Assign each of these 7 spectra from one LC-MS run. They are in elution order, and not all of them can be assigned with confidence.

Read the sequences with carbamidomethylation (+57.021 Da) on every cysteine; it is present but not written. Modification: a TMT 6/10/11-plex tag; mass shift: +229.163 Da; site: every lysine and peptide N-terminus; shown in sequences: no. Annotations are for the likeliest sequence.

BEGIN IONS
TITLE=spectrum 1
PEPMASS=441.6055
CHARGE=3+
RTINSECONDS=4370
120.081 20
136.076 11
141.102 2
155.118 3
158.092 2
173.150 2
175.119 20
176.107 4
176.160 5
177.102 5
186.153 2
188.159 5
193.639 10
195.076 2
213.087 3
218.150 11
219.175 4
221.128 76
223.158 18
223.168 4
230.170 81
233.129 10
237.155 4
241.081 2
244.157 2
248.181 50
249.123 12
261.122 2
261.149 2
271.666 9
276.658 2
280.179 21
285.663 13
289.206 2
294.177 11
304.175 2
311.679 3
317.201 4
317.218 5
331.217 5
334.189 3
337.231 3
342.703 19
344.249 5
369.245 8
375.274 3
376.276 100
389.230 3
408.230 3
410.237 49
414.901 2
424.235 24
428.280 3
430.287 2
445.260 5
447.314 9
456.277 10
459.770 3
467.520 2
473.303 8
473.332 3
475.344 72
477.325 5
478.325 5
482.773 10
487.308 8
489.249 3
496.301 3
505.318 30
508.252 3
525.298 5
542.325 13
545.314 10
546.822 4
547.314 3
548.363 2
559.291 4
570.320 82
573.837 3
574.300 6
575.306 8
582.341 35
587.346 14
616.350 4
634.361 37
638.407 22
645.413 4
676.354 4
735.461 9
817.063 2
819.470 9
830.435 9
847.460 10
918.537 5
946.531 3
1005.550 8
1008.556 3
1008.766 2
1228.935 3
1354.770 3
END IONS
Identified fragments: 376.276 y1 +K | 475.344 y2 +V | 638.407 y3 +Y | 735.461 y4 +P | 193.639 b1++ +R | 473.303 b2 +S | 237.155 b2++ | 587.346 b3 +N | 294.177 b3++ | 342.703 b4++ +P | 847.460 b5 +Y | 424.235 b5++ | 946.531 b6 +V | 459.770 y6-H2O++ | 456.277 b2-NH3 | 570.320 b3-NH3 | 285.663 b3-NH3++ | 334.189 b4-NH3++ | 830.435 b5-NH3 | 819.470 a5 | 918.537 a6 | 136.076 immonium Y | 230.170 intact tag
Suggested sequence: RSNPYVK as its M+1 isotope
Estimated probability: 98%
Backbone bonds with an ion: 6 of 6
From protein: Synaptotagmin-like protein 4 (SYTL4, Q96C24)
Location: 392-398
Taxon: Homo sapiens

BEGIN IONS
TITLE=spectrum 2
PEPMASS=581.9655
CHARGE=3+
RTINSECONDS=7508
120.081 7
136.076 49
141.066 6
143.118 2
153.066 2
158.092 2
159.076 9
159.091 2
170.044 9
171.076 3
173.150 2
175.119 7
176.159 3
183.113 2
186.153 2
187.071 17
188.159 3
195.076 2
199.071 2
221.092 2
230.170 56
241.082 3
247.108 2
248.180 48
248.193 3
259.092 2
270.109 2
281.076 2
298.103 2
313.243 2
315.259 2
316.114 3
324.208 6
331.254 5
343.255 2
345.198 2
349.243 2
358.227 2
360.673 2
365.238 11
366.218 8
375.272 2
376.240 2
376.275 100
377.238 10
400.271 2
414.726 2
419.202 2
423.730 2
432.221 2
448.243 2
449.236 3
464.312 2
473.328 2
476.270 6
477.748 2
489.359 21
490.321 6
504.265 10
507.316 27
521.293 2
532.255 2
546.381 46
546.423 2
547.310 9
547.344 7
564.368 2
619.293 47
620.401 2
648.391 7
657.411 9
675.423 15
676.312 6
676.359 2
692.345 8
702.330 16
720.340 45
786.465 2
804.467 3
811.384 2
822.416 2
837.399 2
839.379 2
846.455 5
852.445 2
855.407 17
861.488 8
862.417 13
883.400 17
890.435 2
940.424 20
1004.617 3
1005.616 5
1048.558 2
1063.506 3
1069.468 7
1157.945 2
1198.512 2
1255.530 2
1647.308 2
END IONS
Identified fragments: -
Suggested sequence: none found

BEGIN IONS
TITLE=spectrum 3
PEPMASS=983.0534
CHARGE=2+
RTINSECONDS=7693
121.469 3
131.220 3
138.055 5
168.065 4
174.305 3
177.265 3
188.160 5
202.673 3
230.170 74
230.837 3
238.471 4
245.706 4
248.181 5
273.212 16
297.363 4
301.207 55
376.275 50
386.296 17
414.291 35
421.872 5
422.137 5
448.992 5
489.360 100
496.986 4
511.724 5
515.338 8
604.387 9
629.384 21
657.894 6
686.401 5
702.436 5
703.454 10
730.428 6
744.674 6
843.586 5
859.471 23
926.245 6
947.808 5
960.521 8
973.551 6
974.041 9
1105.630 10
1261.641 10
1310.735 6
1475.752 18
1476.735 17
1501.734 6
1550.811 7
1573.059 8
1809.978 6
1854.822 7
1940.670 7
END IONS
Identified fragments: 376.275 y1 +K | 489.360 y2 +I | 604.387 y3 +D | 703.454 y4 +V | 1105.630 y8 | 1550.811 y12 | 301.207 b1 +A | 414.291 b2 +L | 515.338 b3 +T | 629.384 b4 +N | 730.428 b5 +T | 859.471 b6 +E | 960.521 b7 +T | 1261.641 b10 +ATE | 1475.752 b12 +VD | 273.212 a1 | 386.296 a2 | 702.436 a5 | 973.551 prec-H2O++ | 974.041 prec-NH3++ | 230.170 intact tag
Suggested sequence: ALTNTETATEVDIK as its M+1 isotope
Estimated probability: 99%
Backbone bonds with an ion: 11 of 13
From protein: Sterile alpha motif domain-containing protein 9-like (SAMD9L, Q8IVG5)
Location: 201-214
Taxon: Homo sapiens

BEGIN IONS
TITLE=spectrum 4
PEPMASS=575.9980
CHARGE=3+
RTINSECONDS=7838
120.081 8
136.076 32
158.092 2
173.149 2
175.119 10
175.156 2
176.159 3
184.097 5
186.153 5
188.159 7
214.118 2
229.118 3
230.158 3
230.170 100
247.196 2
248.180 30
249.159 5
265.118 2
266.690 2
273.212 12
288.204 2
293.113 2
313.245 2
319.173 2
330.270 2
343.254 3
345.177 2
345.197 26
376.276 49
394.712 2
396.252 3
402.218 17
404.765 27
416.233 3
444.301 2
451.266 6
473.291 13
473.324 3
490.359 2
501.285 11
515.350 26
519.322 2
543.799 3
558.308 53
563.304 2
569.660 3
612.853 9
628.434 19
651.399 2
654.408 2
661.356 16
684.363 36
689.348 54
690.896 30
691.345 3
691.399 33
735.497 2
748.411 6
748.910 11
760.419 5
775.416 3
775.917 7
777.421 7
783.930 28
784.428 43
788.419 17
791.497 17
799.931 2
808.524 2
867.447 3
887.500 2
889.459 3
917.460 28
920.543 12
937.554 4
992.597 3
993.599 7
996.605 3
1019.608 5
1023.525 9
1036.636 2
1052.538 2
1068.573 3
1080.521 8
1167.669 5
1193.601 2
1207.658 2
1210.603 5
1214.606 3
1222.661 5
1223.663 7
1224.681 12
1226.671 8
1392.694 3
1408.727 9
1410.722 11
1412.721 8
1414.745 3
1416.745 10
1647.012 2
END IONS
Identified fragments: 376.276 y1 +K | 266.690 y2++ +R | 808.524 y4 +YL | 404.765 y4++ | 1036.636 y6 +VE | 1167.669 y7 +M | 612.853 y8++ +G | 690.896 y10++ +GV | 345.197 b1 +D | 402.218 b2 +G | 501.285 b3 +V | 558.308 b4 +G | 689.348 b5 +M | 788.419 b6 +V | 917.460 b7 +E | 1080.521 b8 +Y | 1193.601 b9 +L | 515.350 y2-NH3 | 628.434 y3-NH3 | 791.497 y4-NH3 | 396.252 y4-NH3++ | 920.543 y5-NH3 | 1019.608 y6-NH3 | 1207.658 y8-NH3 | 473.291 a3 | 661.356 a5 | 760.419 a6 | 889.459 a7 | 569.660 prec-H2O+++ | 214.118 internal-GVG | 229.118 internal-VE | 265.118 internal-EY-CO | 293.113 internal-EY | 136.076 immonium Y | 230.170 intact tag | 691.399 y10++ 13C
Suggested sequence: DGVGMVEYLRK as its M+1 isotope
Estimated probability: 99%
Backbone bonds with an ion: 10 of 10
From protein: Serine/arginine-rich splicing factor 9 (SRSF9, Q13242)
Location: 145-155
Taxon: Homo sapiens

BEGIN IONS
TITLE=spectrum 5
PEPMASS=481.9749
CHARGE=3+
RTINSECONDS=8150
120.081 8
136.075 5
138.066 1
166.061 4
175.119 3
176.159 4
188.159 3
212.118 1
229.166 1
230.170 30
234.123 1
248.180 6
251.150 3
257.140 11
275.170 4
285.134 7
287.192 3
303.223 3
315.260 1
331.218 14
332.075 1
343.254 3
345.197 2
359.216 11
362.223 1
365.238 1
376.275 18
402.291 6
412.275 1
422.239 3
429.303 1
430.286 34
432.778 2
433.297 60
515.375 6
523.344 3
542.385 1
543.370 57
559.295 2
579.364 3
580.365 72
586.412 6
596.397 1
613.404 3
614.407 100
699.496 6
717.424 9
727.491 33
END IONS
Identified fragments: 376.275 y1 +K | 433.297 y2 +G | 580.365 y3 +F | 717.424 y4 +H | 359.216 y4++ | 331.218 b1 +T | 430.286 b2 +V | 543.370 b3 +L | 614.407 b4 +A | 727.491 b5 +I | 432.778 b6++ +H | 412.275 b2-H2O | 596.397 b4-H2O | 303.223 a1 | 402.291 a2 | 515.375 a3 | 586.412 a4 | 699.496 a5 | 251.150 internal-IH | 257.140 internal-HF-CO | 285.134 internal-HF | 120.081 immonium F | 230.170 intact tag
Suggested sequence: TVLAIHFGK
Estimated probability: 99%
Backbone bonds with an ion: 8 of 8

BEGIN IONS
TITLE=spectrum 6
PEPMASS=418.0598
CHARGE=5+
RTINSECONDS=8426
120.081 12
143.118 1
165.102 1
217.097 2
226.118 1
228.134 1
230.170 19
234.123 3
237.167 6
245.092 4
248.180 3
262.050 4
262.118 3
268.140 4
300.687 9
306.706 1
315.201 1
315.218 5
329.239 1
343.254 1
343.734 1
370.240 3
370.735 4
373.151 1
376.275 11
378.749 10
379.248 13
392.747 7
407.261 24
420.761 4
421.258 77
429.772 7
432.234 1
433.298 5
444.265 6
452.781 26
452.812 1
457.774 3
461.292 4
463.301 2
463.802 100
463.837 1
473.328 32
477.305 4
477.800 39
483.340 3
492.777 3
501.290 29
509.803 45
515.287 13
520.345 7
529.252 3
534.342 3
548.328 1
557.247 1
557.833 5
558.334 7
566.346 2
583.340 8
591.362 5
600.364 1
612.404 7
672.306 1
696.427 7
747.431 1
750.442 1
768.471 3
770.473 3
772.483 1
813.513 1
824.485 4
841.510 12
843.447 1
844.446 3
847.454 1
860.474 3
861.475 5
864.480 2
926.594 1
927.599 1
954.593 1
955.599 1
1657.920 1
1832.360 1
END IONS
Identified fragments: 376.275 y1 +K | 473.328 y2 +P | 237.167 y2++ | 315.218 y3++ +R | 379.248 y4++ +Q | 452.781 y5++ +F | 509.803 y6++ +N | 566.346 y7++ +I | 329.239 b1 +V | 444.265 b2 +D | 600.364 b3 +R | 300.687 b3++ | 392.747 b5++ +LA | 841.510 b6 +G | 421.258 b6++ | 954.593 b7 +I | 477.800 b7++ | 534.342 b8++ +I | 591.362 b9++ +N | 612.404 y3-NH3 | 306.706 y3-NH3++ | 370.735 y4-NH3++ | 501.290 y6-NH3++ | 557.833 y7-NH3++ | 583.340 b3-NH3 | 696.427 b4-NH3 | 824.485 b6-NH3 | 813.513 a6 | 926.594 a7 | 228.134 internal-IN | 234.123 internal-NF-CO | 262.118 internal-NF | 432.234 internal-FQR | 120.081 immonium F | 230.170 intact tag | 558.334 y7-NH3++ 13C | 927.599 a7 13C | 955.599 b7 13C
Suggested sequence: VDRLAGIINFQRPK as its M+1 isotope
Estimated probability: 99%
Backbone bonds with an ion: 12 of 13
From protein: 26S proteasome non-ATPase regulatory subunit 12 (PSMD12, O00232)
Location: 406-419
Taxon: Homo sapiens

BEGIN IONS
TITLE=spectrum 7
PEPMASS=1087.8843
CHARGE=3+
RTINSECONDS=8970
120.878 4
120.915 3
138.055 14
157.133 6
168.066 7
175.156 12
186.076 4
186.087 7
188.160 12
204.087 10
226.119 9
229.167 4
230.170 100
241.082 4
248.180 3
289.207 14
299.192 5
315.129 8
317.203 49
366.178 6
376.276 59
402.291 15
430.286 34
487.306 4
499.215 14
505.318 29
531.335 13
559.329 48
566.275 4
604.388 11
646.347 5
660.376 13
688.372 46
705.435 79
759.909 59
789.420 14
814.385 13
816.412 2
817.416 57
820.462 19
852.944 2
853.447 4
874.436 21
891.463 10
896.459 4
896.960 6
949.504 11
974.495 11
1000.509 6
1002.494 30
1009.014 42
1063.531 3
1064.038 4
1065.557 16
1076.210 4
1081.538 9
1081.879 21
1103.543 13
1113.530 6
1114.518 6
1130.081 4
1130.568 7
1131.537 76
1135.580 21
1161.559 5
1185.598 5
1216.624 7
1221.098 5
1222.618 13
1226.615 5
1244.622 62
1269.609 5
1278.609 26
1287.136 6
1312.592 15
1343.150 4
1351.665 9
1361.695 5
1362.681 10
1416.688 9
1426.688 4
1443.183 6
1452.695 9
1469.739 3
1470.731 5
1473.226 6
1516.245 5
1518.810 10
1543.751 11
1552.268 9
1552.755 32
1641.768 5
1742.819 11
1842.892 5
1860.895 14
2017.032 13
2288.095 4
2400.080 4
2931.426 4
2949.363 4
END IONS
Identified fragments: 376.276 y1 +K | 505.318 y2 +E | 604.388 y3 +V | 705.435 y4 +T | 820.462 y5 +D | 949.504 y6 +E | 1135.580 y7 +W | 646.347 y8++ +R | 1518.810 y10 +VQ | 759.909 y10++ | 852.944 y12++ +AD | 896.459 y13++ +S | 2017.032 y15 +PQ | 1009.014 y15++ | 1065.557 y16++ +L | 1130.081 y17++ +E | 1222.618 y19++ +GQ | 1287.136 y20++ +E | 1351.665 y21++ +E | 317.203 b1 +S | 430.286 b2 +L | 559.329 b3 +E | 688.372 b4 +E | 817.416 b5 +E | 874.436 b6 +G | 1002.494 b7 +Q | 1131.537 b8 +E | 1244.622 b9 +L | 1469.739 b11 +PQ | 1742.819 b14 +SAD | 1063.531 b17++ +VQR | 1221.098 b19++ +WE | 1278.609 b20++ +D | 1443.183 b23++ +TVE | 487.306 y2-H2O | 1000.509 y15-NH3++ | 1185.598 y18-NH3++ | 1343.150 y21-NH3++ | 1113.530 b8-H2O | 1114.518 b8-NH3 | 1226.615 b9-H2O | 1452.695 b11-NH3 | 1269.609 b20-H2O++ | 289.207 a1 | 402.291 a2 | 531.335 a3 | 660.376 a4 | 789.420 a5 | 974.495 a7 | 1103.543 a8 | 1216.624 a9 | 1081.538 prec-H2O+++ | 1081.879 prec-NH3+++ | 186.087 internal-GQ | 226.119 internal-PQ | 315.129 internal-EGQ | 499.215 internal-PQSAD | 230.170 intact tag | 853.447 y12++ 13C | 896.960 y13++ 13C | 1064.038 b17++ 13C | 1470.731 b11 13C
Suggested sequence: SLEEEGQELPQSADVQRWEDTVEK as its M+1 isotope
Estimated probability: 99%
Backbone bonds with an ion: 20 of 23
From protein: Nestin (NES, P48681)
Location: 934-957
Taxon: Homo sapiens

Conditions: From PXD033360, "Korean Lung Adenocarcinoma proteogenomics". The biological source of the sample is Homo sapiens. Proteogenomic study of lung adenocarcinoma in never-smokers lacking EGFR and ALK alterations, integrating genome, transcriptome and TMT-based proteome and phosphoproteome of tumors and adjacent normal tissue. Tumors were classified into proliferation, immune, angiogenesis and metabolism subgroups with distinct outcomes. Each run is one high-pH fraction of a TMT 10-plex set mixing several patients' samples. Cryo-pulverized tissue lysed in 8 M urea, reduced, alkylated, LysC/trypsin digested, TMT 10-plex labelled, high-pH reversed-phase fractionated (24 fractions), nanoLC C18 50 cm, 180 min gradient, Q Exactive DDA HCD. Recorded for this sample: material: lung tissue; clinical group: never-smoker lung adenocarcinoma without EGFR or ALK alteration; extract: tryptic peptides, high-pH reversed-phase fraction, global proteome; fraction: 6. Cleavage enzyme: trypsin. Acquisition: HCD on Q Exactive.